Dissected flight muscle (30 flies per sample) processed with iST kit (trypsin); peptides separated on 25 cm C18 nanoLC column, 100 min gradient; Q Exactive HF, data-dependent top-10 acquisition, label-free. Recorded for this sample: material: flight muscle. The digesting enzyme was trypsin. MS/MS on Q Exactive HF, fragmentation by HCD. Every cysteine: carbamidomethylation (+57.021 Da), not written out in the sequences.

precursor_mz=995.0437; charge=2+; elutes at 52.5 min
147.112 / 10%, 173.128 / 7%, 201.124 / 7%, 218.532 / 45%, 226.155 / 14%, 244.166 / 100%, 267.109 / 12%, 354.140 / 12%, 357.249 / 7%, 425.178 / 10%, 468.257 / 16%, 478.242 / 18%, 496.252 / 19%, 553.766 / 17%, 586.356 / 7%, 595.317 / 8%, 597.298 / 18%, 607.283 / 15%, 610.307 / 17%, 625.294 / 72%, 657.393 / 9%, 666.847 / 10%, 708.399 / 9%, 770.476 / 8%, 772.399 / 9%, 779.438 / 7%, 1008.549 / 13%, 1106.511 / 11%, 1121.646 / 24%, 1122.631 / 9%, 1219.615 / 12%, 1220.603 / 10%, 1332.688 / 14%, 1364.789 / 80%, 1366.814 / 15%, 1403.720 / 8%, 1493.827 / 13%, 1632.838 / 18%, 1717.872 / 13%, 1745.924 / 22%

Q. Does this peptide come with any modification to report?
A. No modification to report.

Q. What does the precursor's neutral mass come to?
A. 1988.073 Da, found by subtracting 1.00728 from the m/z and multiplying the difference by 2.

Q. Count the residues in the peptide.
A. The peptide is 20 residues long.

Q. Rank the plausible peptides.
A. SIASHEPGQQALLATGAIPK, 0.99

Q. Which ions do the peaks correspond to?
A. y2 (244.166), y14 (1364.789), b6 (625.294), b18 (1745.924), b5 (496.252), a6 (597.298), b5-18 (478.242), b17 (1632.838), b11^2+ (553.766), b12^2+ (610.307), a5 (468.257), b6-18 (607.283), y2-18 (226.155), b13 (1332.688), y15 (1493.827), int. SHE (354.140), b12 (1219.615), int. HE (267.109), b11 (1106.511), y1 (147.112), int. ASHE (425.178), b13^2+ (666.847), b16-18^2+ (772.399), y7 (657.393), b14 (1403.720), y8 (770.476), int. PGQQAL (595.317), a2 (173.128), y6 (586.356), b2 (201.124), y3 (357.249)

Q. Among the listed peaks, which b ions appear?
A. b2, b5, b6, b11, b12, b13, b14, b17 and b18.

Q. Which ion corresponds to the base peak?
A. The signal at m/z 244.166 is annotated y2: the last 2 residues (PK), charge 1+.

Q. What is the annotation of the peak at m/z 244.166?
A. m/z 244.166: y2, the last 2 residues (PK), charge 1+.